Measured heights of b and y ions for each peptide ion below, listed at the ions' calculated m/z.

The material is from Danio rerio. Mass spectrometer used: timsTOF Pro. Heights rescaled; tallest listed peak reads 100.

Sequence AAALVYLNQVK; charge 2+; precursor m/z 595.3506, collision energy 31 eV
[
214.119 [16] b3
246.181 [7] y2
327.203 [46] b4
374.240 [39] y3
426.271 [26] b5
488.283 [68] y4
589.334 [30] b6
601.367 [21] y5
702.419 [12] b7
764.430 [100] y6
863.499 [17] y7
944.520 [6] b9
976.583 [13] y8
1047.620 [16] y9
]

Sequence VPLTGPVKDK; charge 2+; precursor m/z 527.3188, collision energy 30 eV
[
197.128 [3] b2
262.140 [7] y2
310.213 [2] b3
390.235 [21] y3
411.260 [6] b4
468.282 [5] b5
489.303 [4] y4
565.334 [7] b6
586.356 [19] y5
643.377 [47] y6
664.403 [3] b7
744.425 [100] y7
792.498 [4] b8
857.509 [37] y8
907.525 [1] b9
954.562 [4] y9
]

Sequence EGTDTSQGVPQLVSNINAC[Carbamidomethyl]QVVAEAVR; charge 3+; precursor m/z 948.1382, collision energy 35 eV
[
274.187 [58] y2
345.224 [54] y3
403.146 [43] b4
436.253 [26] y8²⁺
474.267 [47] y4
504.194 [51] b5
516.269 [100] y9²⁺
545.304 [64] y5
551.787 [74] y10²⁺
591.226 [56] b6
608.809 [22] y11²⁺
644.373 [59] y6
665.351 [73] y12²⁺
719.284 [31] b7
722.372 [60] y13²⁺
743.441 [43] y7
765.888 [63] y14²⁺
776.306 [58] b8
815.422 [77] y15²⁺
871.500 [28] y8
871.965 [59] y16²⁺
875.374 [56] b9
935.994 [49] y17²⁺
984.520 [52] y18²⁺
1031.530 [25] y9
1034.054 [33] y19²⁺
1062.565 [37] y20²⁺
1100.485 [30] b11
1102.567 [44] y10
1213.570 [58] b12
1216.610 [31] y11
1312.638 [43] b13
1329.694 [44] y12
]

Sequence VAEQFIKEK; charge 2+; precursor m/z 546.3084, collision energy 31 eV
[
276.155 [55] y2
300.155 [54] b3
404.250 [100] y3
428.214 [76] b4
517.334 [69] y4
575.282 [50] b5
664.403 [49] y5
688.366 [43] b6
792.461 [86] y6
816.461 [70] b7
921.504 [85] y7
945.504 [54] b8
992.541 [48] y8
]

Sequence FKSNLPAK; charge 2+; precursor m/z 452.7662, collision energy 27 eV
[
218.150 [10] y2
276.171 [8] b2
315.203 [40] y3
363.203 [9] b3
428.287 [24] y4
477.246 [17] b4
542.330 [18] y5
590.330 [12] b5
629.362 [100] y6
687.382 [9] b6
757.457 [22] y7
758.420 [7] b7
]

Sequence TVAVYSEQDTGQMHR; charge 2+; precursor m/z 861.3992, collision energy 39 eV
[
201.123 [40] b2
272.160 [81] b3
312.178 [20] y2
371.229 [52] b4
443.218 [100] y3
534.292 [36] b5
571.277 [28] y4
621.324 [22] b6
628.298 [31] y5
729.346 [100] y6
750.367 [33] b7
844.373 [84] y7
972.432 [10] y8
993.452 [29] b9
1094.500 [27] b10
1101.474 [42] y9
1188.506 [29] y10
1279.580 [8] b12
1351.570 [47] y11
]

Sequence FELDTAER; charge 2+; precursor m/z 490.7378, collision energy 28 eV
[
304.162 [24] y2
375.199 [38] y3
476.246 [62] y4
591.273 [46] y5
704.357 [100] y6
833.400 [21] y7
]

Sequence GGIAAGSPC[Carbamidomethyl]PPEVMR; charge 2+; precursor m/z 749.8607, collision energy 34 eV
[
299.171 [100] b4
370.208 [37] b5
405.228 [12] y3
427.230 [67] b6
514.262 [67] b7
631.323 [44] y5
728.376 [55] y6
985.459 [47] y8
1129.513 [39] y10
1200.550 [43] y11
]

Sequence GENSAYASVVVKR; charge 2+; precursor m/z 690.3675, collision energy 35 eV
[
175.119 [39] y1
301.114 [15] b3
303.214 [6] y2
388.146 [44] b4
402.282 [66] y3
459.183 [82] b5
501.351 [88] y4
600.419 [33] y5
622.247 [6] b6
687.451 [86] y6
693.284 [20] b7
758.488 [100] y7
780.316 [30] b8
921.552 [69] y8
978.453 [7] b10
992.589 [21] y9
1079.621 [32] y10
1193.664 [16] y11
]

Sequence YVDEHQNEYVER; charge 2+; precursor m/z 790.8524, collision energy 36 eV
[
263.139 [15] b2
304.162 [51] y2
378.166 [88] b3
403.230 [73] y3
507.209 [87] b4
566.293 [46] y4
644.267 [59] b5
695.336 [70] y5
772.326 [100] b6
809.379 [84] y6
886.369 [13] b7
937.437 [65] y7
1015.412 [51] b8
1074.496 [11] y8
1178.475 [50] b9
1203.539 [13] y9
1277.543 [26] b10
1318.566 [28] y10
1406.586 [45] b11
]

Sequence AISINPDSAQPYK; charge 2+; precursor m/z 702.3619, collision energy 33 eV
[
272.160 [87] b3
310.176 [63] y2
385.245 [77] b4
407.229 [100] y3
499.287 [29] b5
535.287 [30] y4
596.340 [66] b6
606.325 [68] y5
693.357 [57] y6
711.367 [65] b7
808.384 [41] y7
905.436 [99] y8
997.495 [27] b10
1019.479 [47] y9
1132.563 [38] y10
1219.595 [19] y11
1257.611 [37] b12
]

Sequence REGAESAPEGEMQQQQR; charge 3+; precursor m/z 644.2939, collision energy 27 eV
[
280.151 [11] y4²⁺
286.151 [6] b2
303.178 [6] y2
315.646 [4] b6²⁺
343.172 [9] b3
344.180 [5] y5²⁺
351.164 [13] b7²⁺
399.691 [13] b8²⁺
409.701 [10] y6²⁺
414.210 [15] b4
431.236 [31] y3
464.212 [11] b9²⁺
474.222 [7] y7²⁺
492.723 [8] b10²⁺
502.733 [8] y8²⁺
543.252 [17] b5
557.244 [10] b11²⁺
559.295 [31] y4
567.254 [6] y9²⁺
615.780 [22] y10²⁺
622.764 [7] b12²⁺
630.284 [9] b6
651.299 [13] y11²⁺
686.794 [7] b13²⁺
687.353 [4] y5
701.321 [100] b7
750.823 [7] b14²⁺
759.336 [9] y13²⁺
814.852 [6] b15²⁺
818.394 [14] y6
878.881 [4] b16²⁺
927.417 [8] b9
947.436 [7] y7
984.438 [2] b10
1004.458 [9] y8
1113.481 [6] b11
1133.500 [3] y9
1230.553 [4] y10
1244.521 [3] b12
1372.580 [1] b13
]

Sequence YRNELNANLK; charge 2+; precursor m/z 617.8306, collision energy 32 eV
[
260.197 [54] y2
320.172 [59] b2
374.240 [36] y3
434.215 [64] b3
445.277 [21] y4
559.320 [80] y5
563.257 [31] b4
672.404 [44] y6
676.341 [43] b5
790.384 [34] b6
861.421 [51] b7
915.489 [61] y8
975.464 [100] b8
1088.548 [49] b9
]

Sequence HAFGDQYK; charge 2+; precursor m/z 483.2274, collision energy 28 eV
[
209.103 [35] b2
310.176 [29] y2
356.172 [59] b3
413.193 [7] b4
438.235 [42] y3
528.220 [96] b5
553.262 [32] y4
610.283 [18] y5
656.279 [98] b6
757.352 [100] y6
819.342 [28] b7
828.389 [68] y7
]